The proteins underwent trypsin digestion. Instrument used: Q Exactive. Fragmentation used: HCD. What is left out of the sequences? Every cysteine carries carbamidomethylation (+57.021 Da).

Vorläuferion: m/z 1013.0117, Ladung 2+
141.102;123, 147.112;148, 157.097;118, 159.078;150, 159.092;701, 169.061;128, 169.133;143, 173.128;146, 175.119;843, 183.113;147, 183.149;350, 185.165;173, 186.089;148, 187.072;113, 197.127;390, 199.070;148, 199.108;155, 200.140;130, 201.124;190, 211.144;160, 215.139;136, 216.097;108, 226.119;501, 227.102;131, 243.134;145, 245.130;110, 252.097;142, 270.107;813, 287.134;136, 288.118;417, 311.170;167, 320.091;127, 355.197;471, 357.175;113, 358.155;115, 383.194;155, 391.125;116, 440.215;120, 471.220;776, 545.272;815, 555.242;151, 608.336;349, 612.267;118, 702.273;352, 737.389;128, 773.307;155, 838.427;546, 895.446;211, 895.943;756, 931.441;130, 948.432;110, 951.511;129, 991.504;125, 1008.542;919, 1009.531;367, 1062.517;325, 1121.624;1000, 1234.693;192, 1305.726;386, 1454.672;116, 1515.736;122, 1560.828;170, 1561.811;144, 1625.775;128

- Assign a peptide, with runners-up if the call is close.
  {"EGTIGDM(ox)AILGITESFQVK": 0.99}

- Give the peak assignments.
  147.112 y1; 159.078 a2; 169.061 b2-H2O; 187.072 b2; 270.107 b3-H2O; 288.118 b3; 320.091 internal GDM(ox); 383.194 b4-H2O; 391.125 internal GDM(ox)A; 440.215 b5-H2O; 555.242 b6-H2O; 608.336 y5; 702.273 b7-H2O; 737.389 y6; 773.307 b8-H2O; 838.427 y7; 951.511 y8; 991.504 y9-NH3; 1008.542 y9; 1121.624 y10; 1234.693 y11; 1305.726 y12; 1560.828 y15-CH4SO